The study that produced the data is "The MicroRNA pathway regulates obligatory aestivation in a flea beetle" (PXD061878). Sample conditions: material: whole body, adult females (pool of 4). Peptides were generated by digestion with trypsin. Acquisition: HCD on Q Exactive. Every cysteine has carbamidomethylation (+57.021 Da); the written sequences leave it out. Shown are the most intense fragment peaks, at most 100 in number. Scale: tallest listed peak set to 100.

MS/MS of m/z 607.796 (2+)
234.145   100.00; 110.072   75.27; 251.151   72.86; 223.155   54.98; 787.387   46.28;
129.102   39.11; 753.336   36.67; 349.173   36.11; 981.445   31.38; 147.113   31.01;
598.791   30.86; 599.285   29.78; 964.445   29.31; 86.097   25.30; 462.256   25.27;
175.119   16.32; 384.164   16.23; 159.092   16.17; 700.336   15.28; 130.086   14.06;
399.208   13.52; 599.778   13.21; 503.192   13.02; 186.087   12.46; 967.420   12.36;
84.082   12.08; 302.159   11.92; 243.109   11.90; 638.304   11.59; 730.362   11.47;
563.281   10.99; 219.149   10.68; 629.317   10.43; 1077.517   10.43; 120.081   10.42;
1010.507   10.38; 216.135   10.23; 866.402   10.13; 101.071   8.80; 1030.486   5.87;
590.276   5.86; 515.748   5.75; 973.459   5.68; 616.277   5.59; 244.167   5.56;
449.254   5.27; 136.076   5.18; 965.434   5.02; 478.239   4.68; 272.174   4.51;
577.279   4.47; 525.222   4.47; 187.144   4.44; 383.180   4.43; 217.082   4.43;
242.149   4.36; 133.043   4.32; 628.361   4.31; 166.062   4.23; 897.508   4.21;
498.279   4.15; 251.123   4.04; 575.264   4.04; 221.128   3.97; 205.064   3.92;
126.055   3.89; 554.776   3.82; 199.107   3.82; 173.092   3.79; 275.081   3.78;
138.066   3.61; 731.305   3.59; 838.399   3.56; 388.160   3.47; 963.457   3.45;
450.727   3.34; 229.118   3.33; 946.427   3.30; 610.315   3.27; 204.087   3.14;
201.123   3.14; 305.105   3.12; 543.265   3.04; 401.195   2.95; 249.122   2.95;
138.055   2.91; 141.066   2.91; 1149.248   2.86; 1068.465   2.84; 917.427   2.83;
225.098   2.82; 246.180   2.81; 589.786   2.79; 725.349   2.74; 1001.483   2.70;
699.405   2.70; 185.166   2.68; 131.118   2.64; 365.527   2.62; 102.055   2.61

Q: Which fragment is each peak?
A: 147.113 = y(1) +K, 234.145 = y(2) +S, 349.173 = y(3) +N(deam), 462.256 = y(4) +I, 577.279 = y(5) +D, 964.445 = y(8) +CNL, 1077.517 = y(9) +L, 251.151 = b(2) +HL, 525.222 = b(4) +CN, 638.304 = b(5) +L, 753.336 = b(6) +D, 981.445 = b(8) +IN(deam), 1068.465 = b(9) +S, 129.102 = y(1)-H2O, 130.086 = y(1)-NH3, 216.135 = y(2)-H2O, 787.387 = y(7)-NH3, 946.427 = y(8)-H2O, 223.155 = a(2), 383.180 = a(3), 610.315 = a(5), 598.791 = p-H2O^2+, 599.285 = p-NH3^2+, 201.123 = LD-CO internal, 229.118 = LD internal, 275.081 = CN internal, 503.192 = CNLD internal, 84.082 = imm. K-NH3, 86.097 = imm. L/I, 110.072 = imm. H, 133.043 = imm. C(cam)

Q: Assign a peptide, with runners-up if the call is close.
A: HLCNLDIN(deam)SK (secure)

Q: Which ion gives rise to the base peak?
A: m/z 234.145 corresponds to y(2), i.e. the last 2 residues (SK), charge 1+.